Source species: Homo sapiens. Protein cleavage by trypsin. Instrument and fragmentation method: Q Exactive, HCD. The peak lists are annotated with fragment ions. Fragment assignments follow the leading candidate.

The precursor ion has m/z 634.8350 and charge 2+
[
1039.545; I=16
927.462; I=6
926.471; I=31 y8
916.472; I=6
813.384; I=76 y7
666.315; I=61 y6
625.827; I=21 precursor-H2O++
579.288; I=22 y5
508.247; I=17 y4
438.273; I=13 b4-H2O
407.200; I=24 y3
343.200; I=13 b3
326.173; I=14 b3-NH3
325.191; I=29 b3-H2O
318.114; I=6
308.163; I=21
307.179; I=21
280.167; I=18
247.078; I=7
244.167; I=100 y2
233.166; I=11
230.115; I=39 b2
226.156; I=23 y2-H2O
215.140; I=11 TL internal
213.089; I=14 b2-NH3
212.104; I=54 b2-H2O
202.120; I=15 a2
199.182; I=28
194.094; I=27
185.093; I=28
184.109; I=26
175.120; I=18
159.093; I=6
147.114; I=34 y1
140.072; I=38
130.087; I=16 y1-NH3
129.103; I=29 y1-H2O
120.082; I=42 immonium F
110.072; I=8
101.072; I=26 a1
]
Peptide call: QTLLFSATM[Dioxidation]PK
Confidence: 90%
Mass error: +5.7 ppm; Share of listed intensity explained: 71%; Species: Homo sapiens; Precursor neutral mass: 1267.655 Da; Order not shown by the fragments: Q1-T2